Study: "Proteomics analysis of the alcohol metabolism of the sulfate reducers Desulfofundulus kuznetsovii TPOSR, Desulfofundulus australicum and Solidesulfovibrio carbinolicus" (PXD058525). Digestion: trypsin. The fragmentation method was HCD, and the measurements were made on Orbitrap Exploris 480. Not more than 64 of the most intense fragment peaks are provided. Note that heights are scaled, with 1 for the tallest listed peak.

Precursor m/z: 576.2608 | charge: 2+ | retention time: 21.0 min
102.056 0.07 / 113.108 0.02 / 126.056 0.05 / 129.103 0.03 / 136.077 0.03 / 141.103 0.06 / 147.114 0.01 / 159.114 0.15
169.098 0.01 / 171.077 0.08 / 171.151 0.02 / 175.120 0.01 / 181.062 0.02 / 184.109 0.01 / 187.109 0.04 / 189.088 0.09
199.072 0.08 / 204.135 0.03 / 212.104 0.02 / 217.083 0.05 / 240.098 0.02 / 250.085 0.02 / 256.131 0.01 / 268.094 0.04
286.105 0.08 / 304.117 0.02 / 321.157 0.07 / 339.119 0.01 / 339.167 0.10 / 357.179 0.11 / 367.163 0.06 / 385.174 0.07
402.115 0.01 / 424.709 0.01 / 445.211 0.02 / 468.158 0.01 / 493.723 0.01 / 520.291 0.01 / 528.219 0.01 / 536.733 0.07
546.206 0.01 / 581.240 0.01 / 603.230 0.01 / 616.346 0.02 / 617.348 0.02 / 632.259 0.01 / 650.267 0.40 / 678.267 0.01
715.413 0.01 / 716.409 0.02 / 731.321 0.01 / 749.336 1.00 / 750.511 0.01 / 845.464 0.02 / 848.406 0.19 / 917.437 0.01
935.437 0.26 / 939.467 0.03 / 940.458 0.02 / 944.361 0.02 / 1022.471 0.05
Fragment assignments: y1 +K = 147.114, y2 +G = 204.135, y7 = 749.336, y8 +V = 848.406, y8^2 = 424.709, y9 +S = 935.437, y10 +S = 1022.471, b2 +ES = 217.083, b3 +S = 304.117, y1-H2O = 129.103, y2-NH3 = 187.109, y7-H2O = 731.321, b2-H2O = 199.072, b3-H2O = 286.105, b4-H2O = 385.174, a1 = 102.056, a2 = 189.088
Possible sequences:
1. ESSVEETEGGK, medium, 75%